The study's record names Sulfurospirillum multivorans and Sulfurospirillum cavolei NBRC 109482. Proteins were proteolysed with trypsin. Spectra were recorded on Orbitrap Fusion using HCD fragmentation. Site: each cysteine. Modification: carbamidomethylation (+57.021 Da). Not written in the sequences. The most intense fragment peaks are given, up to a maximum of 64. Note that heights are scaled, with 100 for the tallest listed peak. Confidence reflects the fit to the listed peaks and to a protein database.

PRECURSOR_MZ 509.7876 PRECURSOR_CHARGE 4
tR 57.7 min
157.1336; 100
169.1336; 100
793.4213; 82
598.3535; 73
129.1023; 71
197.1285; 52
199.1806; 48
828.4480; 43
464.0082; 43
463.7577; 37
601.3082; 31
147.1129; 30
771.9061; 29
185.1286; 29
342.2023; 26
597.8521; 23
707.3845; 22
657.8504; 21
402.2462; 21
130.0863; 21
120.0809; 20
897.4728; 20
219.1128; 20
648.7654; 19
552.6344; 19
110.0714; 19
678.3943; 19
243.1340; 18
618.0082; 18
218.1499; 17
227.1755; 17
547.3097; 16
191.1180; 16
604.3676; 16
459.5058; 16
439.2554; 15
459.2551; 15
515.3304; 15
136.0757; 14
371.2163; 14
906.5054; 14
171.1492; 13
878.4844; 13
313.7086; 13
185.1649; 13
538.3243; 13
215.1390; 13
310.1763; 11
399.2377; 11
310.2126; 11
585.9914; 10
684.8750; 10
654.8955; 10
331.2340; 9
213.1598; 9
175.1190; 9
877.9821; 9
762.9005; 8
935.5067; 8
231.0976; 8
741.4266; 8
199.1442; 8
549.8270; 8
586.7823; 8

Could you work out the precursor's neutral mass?
The neutral mass is 2035.121 Da, from (m/z − 1.00728) × 4.

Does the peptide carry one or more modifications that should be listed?
None.

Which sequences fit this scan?
AIPVLEVIHEGHHSSVLAK (99%)

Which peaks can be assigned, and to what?
a2 157.13 | y1-H2O 129.10 | y15²⁺ 828.45 | y17⁴⁺ M+1 464.01 | y17⁴⁺ 463.76 | y11²⁺ 601.31 | y1 147.11 | y14²⁺ 771.91 | b2 185.13 | internal VLE 342.20 | y13²⁺ 707.38 | y12²⁺ 657.85 | y1-NH3 130.09 | y15³⁺ 552.63 | immonium H 110.07 | y17³⁺ 618.01 | y2 218.15 | y6 604.37 | internal PVLE 439.26 | y9-H2O²⁺ 459.26 | y7²⁺ 371.22 | y8 878.48 | internal PVLEV 538.32 | internal IPV 310.21 | y3 331.23 | y16²⁺ 877.98 | y14-H2O²⁺ 762.90 | y9 935.51 | y7 741.43